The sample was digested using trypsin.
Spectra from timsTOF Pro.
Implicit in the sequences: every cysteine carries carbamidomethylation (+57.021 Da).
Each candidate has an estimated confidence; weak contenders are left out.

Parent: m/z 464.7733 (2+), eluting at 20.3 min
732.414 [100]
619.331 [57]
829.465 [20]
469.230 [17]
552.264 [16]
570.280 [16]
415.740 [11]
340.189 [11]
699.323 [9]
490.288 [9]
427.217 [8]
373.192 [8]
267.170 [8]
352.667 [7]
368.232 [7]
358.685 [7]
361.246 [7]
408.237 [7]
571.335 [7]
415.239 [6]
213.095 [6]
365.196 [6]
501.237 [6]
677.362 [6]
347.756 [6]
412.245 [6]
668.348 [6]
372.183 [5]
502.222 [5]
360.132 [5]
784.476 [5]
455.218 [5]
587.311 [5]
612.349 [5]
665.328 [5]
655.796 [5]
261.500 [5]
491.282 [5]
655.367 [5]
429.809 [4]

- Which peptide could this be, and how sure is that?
  VPLEETIK
Confidence in the match: almost certain, 99%

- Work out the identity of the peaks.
  340.19 int(PLE), 361.25 y3+, 415.24 y7++, 469.23 int(PLEE), 490.29 y4+, 570.28 int(PLEET), 619.33 y5+, 732.41 y6+, 829.47 y7+

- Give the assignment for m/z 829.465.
  Peak m/z 829.465 -> y7+: the last 7 residues (PLEETIK), charge 1+.